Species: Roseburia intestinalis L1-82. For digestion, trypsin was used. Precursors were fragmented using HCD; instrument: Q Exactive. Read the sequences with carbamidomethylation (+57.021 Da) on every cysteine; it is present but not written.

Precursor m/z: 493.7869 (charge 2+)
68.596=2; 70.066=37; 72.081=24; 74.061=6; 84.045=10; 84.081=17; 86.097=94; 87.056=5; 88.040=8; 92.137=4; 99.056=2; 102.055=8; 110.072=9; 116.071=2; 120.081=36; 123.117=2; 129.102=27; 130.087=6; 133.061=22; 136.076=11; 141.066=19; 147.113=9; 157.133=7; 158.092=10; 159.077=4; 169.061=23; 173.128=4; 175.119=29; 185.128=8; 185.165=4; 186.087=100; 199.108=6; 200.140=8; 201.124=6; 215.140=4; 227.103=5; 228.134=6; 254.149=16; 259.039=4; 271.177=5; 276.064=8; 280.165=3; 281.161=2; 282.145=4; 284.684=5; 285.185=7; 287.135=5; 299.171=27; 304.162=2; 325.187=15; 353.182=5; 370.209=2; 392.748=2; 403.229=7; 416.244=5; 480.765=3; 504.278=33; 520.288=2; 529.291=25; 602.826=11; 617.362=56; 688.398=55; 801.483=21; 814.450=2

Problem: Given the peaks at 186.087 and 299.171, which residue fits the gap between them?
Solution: It works out to 113.084, which fits leucine or isoleucine (L/I) (residue mass 113.084).

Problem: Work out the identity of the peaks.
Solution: y1+ +R (175.119), y2+ +E (304.162), y3+ +V (403.229), y4+ +T (504.278), y5+ +L (617.362), y6+ +A (688.398), y7+ +L (801.483), b2+ +AN (186.087), b3+ +L (299.171), b4+ +A (370.209), y2-NH3+ (287.135), b2-NH3+ (169.061), b3-H2O+ (281.161), b3-NH3+ (282.145), b4-NH3+ (353.182), a2+ (158.092), a3+ (271.177), LA-CO internal (157.133), TV-CO internal (173.128), LA internal (185.128), NL-CO internal (200.140), TV internal (201.124), LT internal (215.140), NL internal (228.134), Imm-V (72.081), Imm-T (74.061), Imm-E-H2O (84.045), Imm-L/I (86.097), Imm-N (87.056), Imm-E (102.055)

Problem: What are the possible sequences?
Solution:
- ANLALTVER	high, 99%

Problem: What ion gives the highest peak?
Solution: The peak at m/z 186.087 is b2+: the first 2 residues (AN), charge 1+.

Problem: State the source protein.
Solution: Radical SAM domain protein (ROSINTL182_05212, C7G5Q4), residues 11 to 19 (shared; other genes: 1).

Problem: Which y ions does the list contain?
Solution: y1, y2, y3, y4, y5, y6 and y7.

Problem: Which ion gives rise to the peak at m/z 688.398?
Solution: Ion y6+ is the peak at m/z 688.398: the last 6 residues (ALTVER), charge 1+.